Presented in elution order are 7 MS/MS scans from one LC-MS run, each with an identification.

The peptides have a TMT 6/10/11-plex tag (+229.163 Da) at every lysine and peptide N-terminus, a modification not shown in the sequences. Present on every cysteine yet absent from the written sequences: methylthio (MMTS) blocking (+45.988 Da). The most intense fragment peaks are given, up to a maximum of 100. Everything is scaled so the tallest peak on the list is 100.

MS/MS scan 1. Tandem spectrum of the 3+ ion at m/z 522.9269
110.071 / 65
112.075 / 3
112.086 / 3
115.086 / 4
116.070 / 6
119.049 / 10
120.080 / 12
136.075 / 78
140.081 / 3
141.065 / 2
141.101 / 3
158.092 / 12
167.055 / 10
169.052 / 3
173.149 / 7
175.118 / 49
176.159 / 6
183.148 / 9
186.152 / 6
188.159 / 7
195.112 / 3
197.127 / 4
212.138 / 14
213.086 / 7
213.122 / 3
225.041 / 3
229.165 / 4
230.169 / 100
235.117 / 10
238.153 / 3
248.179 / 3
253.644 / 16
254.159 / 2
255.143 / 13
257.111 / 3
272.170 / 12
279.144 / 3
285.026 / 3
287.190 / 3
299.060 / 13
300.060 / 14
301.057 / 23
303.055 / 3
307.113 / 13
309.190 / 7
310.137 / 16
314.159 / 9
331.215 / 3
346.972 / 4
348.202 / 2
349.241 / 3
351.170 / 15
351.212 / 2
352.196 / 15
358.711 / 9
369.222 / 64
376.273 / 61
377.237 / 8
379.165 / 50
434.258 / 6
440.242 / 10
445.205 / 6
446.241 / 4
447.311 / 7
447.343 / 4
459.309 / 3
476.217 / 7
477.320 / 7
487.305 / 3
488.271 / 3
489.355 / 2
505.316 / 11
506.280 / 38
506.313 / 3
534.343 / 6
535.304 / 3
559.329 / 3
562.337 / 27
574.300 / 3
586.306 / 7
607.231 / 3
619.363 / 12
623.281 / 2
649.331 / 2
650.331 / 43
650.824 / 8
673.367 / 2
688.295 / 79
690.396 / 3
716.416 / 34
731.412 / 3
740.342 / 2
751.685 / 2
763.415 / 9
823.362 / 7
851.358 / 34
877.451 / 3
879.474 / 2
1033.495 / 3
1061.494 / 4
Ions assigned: {"immonium H": 110.071, "immonium R-NH3": 112.086, "immonium Y": 136.075, "y(1)-NH3": 158.092, "y(1)": 175.118, "int. PP": 195.112, "int. PD": 213.086, "intact tag": 230.169, "int. HP": 235.117, "y(4)++": 253.644, "y(2)-H2O": 254.159, "y(2)-NH3": 255.143, "y(2)": 272.170, "int. PPD": 310.137, "int. PIH": 348.202, "a(1)": 351.170, "y(3)-H2O": 351.212, "y(3)-NH3": 352.196, "y(6)++": 358.711, "y(3)": 369.222, "b(1)": 379.165, "y(7)++": 440.242, "b(2)": 476.217, "y(4)-H2O": 488.271, "y(4)": 506.280, "y(5)": 619.363, "b(4)": 688.295, "y(6)": 716.416, "a(5)": 823.362, "b(5)": 851.358, "y(7)": 879.474, "a(7)": 1033.495, "b(7)": 1061.494}
What it could be:
* CPPDYPIHPPR - 0.99
Modifications: only the fixed ones | Chemical formula: C68[13C]4H108N17[15N]O17S2 | Precursor neutral mass: 1565.759 Da | Residues whose order the peaks leave open: P3-D4

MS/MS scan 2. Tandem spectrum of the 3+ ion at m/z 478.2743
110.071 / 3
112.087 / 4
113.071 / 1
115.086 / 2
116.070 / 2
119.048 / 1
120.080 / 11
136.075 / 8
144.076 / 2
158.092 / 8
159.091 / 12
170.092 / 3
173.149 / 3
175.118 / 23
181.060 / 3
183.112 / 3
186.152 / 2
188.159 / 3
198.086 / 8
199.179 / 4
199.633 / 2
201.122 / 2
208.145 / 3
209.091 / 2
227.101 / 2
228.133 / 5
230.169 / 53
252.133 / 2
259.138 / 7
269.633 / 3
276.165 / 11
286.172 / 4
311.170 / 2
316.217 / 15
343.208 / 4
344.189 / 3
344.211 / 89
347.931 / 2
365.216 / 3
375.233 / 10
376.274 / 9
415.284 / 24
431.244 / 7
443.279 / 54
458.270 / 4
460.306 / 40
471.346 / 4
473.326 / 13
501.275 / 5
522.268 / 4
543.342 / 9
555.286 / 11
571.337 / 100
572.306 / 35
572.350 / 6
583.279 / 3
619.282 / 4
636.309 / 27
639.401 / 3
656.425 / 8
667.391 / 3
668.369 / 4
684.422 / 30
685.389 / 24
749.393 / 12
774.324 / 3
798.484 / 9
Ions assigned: {"immonium R-NH3": 112.087, "y(1)-NH3": 158.092, "y(1)": 175.118, "int. VT-H2O": 183.112, "int. VT": 201.122, "int. VQ": 228.133, "intact tag": 230.169, "y(2)-NH3": 259.138, "y(2)": 276.165, "a(1)": 316.217, "b(1)": 344.211, "y(3)": 375.233, "a(2)": 415.284, "b(2)": 443.279, "y(4)-CH4SO": 458.270, "y(4)": 522.268, "a(3)": 543.342, "b(3)": 571.337, "y(5)-NH3": 619.282, "y(5)": 636.309, "a(4)": 656.425, "b(4)-NH3": 667.391, "b(4)": 684.422, "y(6)": 749.393, "y(7)-CH4SO": 798.484}
What it could be:
* NVQILNM[+15.9949]VTR - 0.99
Modifications: oxidation on M7 | Chemical formula: C58[13C]4H110N17[15N]O18S | Precursor neutral mass: 1431.801 Da | Residues whose order the peaks leave open: none

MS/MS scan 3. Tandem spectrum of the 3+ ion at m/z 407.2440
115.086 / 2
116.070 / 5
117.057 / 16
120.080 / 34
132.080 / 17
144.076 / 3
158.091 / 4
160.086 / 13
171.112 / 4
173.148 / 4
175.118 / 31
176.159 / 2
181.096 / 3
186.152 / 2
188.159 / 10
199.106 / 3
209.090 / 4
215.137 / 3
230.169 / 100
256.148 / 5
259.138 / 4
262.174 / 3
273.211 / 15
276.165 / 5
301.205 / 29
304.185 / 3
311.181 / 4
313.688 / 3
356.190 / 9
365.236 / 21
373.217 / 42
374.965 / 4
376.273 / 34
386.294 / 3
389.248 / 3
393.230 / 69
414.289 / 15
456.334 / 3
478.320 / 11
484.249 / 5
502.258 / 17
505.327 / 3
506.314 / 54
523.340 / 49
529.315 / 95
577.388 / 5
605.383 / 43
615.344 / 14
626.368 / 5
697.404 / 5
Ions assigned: {"y(1)-NH3": 158.091, "y(1)": 175.118, "intact tag": 230.169, "y(2)-NH3": 259.138, "y(2)": 276.165, "y(3)-NH3": 356.190, "a(1)": 365.236, "y(3)": 373.217, "b(1)": 393.230, "a(2)": 478.320, "y(4)-H2O": 484.249, "y(4)": 502.258, "b(2)": 506.314, "a(3)": 577.388, "b(3)": 605.383, "y(5)": 615.344}
What it could be:
* YIVIEPTR - 0.99
Modifications: only the fixed ones | Chemical formula: C54[13C]4H95N12[15N]O15 | Precursor neutral mass: 1218.710 Da | Residues whose order the peaks leave open: none

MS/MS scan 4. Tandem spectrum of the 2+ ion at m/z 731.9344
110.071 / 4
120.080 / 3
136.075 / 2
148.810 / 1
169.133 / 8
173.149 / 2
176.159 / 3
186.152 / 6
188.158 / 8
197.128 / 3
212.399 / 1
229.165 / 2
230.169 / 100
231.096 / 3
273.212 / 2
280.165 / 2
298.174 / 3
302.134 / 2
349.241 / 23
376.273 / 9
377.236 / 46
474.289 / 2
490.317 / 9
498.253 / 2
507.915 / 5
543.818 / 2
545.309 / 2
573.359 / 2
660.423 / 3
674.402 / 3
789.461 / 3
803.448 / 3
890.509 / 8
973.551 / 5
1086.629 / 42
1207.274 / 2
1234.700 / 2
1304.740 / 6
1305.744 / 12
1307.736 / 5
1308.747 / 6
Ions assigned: {"immonium F": 120.080, "int. PV-CO": 169.133, "int. PV": 197.128, "intact tag": 230.169, "int. TE": 231.096, "int. PVT-H2O": 280.165, "int. PVT": 298.174, "int. TEA": 302.134, "a(1)": 349.241, "y(1)": 376.273, "b(1)": 377.236, "b(2)": 474.289, "y(2)": 490.317, "int. PVTEA": 498.253, "y(8)++": 543.818, "b(3)": 573.359, "y(4)": 660.423, "b(4)": 674.402, "y(5)": 789.461, "b(5)": 803.448, "y(6)": 890.509, "b(7)": 973.551, "y(8)": 1086.629}
What it could be:
* FPVTEAVNK - 0.99
Modifications: only the fixed ones | Chemical formula: C62[13C]8H113N13[15N]2O18 | Precursor neutral mass: 1461.854 Da | Residues whose order the peaks leave open: A6-V7

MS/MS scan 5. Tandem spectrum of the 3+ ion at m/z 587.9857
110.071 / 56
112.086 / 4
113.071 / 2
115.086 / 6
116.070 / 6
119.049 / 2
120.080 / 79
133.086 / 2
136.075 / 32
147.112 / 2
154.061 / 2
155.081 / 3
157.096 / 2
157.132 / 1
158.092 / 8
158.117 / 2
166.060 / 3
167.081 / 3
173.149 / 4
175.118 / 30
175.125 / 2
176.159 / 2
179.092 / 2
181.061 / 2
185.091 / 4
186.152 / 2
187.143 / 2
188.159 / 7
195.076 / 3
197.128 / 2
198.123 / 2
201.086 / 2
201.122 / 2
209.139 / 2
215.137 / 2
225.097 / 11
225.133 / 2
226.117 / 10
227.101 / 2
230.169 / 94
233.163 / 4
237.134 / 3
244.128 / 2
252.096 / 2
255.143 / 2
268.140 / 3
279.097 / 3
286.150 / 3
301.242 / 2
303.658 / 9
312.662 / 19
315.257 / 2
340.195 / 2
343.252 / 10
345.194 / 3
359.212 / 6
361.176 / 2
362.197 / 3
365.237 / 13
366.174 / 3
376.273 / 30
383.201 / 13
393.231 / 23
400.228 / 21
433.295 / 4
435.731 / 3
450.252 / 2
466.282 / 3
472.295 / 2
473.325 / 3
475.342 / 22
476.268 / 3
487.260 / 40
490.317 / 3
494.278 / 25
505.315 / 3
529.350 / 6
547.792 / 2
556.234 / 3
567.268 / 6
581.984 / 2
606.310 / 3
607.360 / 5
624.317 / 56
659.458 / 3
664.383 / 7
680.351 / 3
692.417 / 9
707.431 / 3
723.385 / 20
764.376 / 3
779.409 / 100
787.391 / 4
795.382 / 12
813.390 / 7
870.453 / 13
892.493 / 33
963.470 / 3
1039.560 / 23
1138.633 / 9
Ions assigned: {"immonium H": 110.071, "immonium R-NH3": 112.086, "immonium F": 120.080, "immonium Y": 136.075, "int. SP-CO": 157.096, "y(1)-NH3": 158.092, "int. SP-H2O": 167.081, "y(1)": 175.118, "int. SP": 185.091, "int. TI-CO": 187.143, "int. TI-H2O": 197.128, "int. PQ-CO": 198.123, "int. VH-CO": 209.139, "int. TI": 215.137, "int. HS": 225.097, "int. PQ": 226.117, "intact tag": 230.169, "int. VH": 237.134, "y(2)-NH3": 286.150, "y(5)-H2O++": 303.658, "y(5)++": 312.662, "y(6)++": 362.197, "a(1)": 365.237, "y(3)-NH3": 383.201, "b(1)": 393.231, "y(3)": 400.228, "y(7)++": 435.731, "a(2)": 466.282, "b(2)-H2O": 476.268, "y(4)": 487.260, "b(2)": 494.278, "precursor-H2O+++": 581.984, "y(5)-H2O": 606.310, "b(3)": 607.360, "y(5)": 624.317, "b(4)": 664.383, "y(6)": 723.385, "b(5)": 779.409, "y(7)": 870.453, "b(6)": 892.493, "b(7)": 1039.560, "b(8)": 1138.633}
What it could be:
* YTIGDIFVHSPQR - 0.99
Modifications: only the fixed ones | Chemical formula: C78[13C]4H125N20[15N]O22 | Precursor neutral mass: 1760.935 Da | Residues whose order the peaks leave open: P11-Q12

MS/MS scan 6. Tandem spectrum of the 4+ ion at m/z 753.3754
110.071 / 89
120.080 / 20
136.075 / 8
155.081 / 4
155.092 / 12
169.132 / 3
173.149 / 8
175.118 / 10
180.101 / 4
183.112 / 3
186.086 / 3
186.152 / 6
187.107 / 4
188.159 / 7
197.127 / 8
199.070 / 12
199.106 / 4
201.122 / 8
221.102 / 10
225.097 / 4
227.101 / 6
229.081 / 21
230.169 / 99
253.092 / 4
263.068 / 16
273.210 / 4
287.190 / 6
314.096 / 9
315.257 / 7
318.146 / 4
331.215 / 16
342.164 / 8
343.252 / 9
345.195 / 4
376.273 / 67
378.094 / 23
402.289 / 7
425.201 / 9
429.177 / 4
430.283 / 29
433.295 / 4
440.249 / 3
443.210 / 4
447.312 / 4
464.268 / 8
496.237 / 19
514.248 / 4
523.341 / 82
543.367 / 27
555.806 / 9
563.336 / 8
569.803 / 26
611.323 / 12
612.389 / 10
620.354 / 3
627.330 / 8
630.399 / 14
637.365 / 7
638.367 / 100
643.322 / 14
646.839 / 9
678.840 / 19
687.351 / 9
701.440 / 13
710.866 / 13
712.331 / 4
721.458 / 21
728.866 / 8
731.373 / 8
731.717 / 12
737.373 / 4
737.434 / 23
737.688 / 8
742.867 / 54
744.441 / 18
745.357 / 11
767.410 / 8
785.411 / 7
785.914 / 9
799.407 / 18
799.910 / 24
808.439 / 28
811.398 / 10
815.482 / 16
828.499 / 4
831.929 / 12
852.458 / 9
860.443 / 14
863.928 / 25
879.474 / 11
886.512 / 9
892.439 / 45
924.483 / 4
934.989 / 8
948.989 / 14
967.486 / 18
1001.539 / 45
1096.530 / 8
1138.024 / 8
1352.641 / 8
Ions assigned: {"immonium H": 110.071, "immonium F": 120.080, "int. LS-H2O": 183.112, "int. AN": 186.086, "int. LS": 201.122, "int. DH-CO": 225.097, "intact tag": 230.169, "int. DH": 253.092, "int. M[+15.9949]D": 263.068, "int. GLM[+15.9949]": 318.146, "b(1)": 331.215, "y(1)": 376.273, "int. M[+15.9949]DD": 378.094, "a(2)": 402.289, "b(2)": 430.283, "y(2)": 523.341, "b(3)": 543.367, "b(9)++": 569.803, "b(4)-H2O": 612.389, "y(3)-H2O": 620.354, "b(4)": 630.399, "y(3)": 638.367, "b(10)++": 643.322, "b(11)++": 678.840, "b(5)": 701.440, "precursor-CH4SO++++": 737.373, "y(4)": 737.434, "b(12)++": 742.867, "b(13)++": 799.407, "b(13)++ 13C": 799.910, "b(6)": 815.482, "y(5)": 852.458, "b(14)++": 863.928, "b(7)": 886.512, "b(15)++": 892.439, "b(16)++": 948.989, "y(6)": 967.486, "b(8)": 1001.539}
What it could be:
* TVLSANADHM[+15.9949]AQIEGLM[+15.9949]DDVDFK - 0.99
Modifications: oxidation on M10 and oxidation on M17 | Chemical formula: C123[13C]8H210N30[15N]2O44S2 | Precursor neutral mass: 3009.472 Da | Residues whose order the peaks leave open: none

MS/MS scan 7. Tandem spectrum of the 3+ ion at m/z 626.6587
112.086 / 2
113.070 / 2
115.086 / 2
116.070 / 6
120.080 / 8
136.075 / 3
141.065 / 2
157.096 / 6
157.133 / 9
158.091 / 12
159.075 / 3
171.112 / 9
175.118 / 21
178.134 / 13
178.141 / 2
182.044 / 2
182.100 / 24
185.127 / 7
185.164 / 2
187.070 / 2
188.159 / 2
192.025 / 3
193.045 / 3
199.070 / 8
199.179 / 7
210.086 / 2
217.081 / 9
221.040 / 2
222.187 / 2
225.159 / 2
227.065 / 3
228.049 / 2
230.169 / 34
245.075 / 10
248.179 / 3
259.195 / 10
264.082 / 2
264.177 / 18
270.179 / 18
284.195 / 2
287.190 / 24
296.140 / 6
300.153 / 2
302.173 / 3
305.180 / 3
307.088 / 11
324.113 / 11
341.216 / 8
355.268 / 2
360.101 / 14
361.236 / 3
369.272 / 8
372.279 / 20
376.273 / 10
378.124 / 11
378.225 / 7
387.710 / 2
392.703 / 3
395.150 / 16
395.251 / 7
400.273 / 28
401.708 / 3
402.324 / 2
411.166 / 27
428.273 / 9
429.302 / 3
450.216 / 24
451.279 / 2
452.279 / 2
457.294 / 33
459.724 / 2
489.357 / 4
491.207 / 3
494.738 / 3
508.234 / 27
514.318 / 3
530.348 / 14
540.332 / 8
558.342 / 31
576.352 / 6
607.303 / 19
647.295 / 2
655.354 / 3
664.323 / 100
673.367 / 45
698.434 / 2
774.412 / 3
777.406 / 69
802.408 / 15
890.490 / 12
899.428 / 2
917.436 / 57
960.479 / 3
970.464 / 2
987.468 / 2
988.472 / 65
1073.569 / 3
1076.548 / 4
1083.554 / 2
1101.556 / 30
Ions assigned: {"immonium R-NH3": 112.086, "int. GT-H2O": 141.065, "int. GV": 157.096, "int. AI-CO": 157.133, "y(1)-NH3": 158.091, "int. GT": 159.075, "int. LG": 171.112, "y(1)": 175.118, "int. AI": 185.127, "int. DA": 187.070, "int. AC-CO": 193.045, "int. TD-H2O": 199.070, "int. TD": 217.081, "int. AC": 221.040, "int. DE-H2O": 227.065, "intact tag": 230.169, "int. DE": 245.075, "a(1)": 259.195, "int. IGV": 270.179, "int. IIG": 284.195, "b(1)": 287.190, "int. DAI": 300.153, "y(2)-NH3": 307.088, "y(2)": 324.113, "int. GVLA": 341.216, "int. DED": 360.101, "a(2)": 372.279, "y(3)-NH3": 378.124, "y(3)": 395.150, "b(2)": 400.273, "a(3)": 429.302, "b(3)": 457.294, "y(4)-NH3": 491.207, "y(4)": 508.234, "a(4)": 530.348, "b(4)-H2O": 540.332, "b(4)": 558.342, "y(5)": 607.303, "y(6)-NH3": 647.295, "b(5)-H2O": 655.354, "y(6)": 664.323, "b(5)": 673.367, "a(6)": 774.412, "y(7)": 777.406, "b(6)": 802.408, "y(8)": 890.490, "b(7)-H2O": 899.428, "b(7)": 917.436, "a(8)": 960.479, "b(8)-H2O": 970.464, "b(8)": 988.472, "y(10)": 1076.548, "b(9)-H2O": 1083.554, "b(9)": 1101.556}
What it could be:
* GLGTDEDAIIGVLACR - 0.99
Modifications: only the fixed ones | Chemical formula: C76[13C]4H137N20[15N]O26S2 | Precursor neutral mass: 1876.954 Da | Residues whose order the peaks leave open: none

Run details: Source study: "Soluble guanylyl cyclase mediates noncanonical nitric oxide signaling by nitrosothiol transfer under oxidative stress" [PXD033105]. The study covers Mus musculus and Rattus norvegicus. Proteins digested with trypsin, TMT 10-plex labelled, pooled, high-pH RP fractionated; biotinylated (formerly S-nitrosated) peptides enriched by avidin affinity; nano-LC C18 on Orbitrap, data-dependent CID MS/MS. Digestion was done with trypsin. Measurements were performed with Q Exactive HF as the instrument.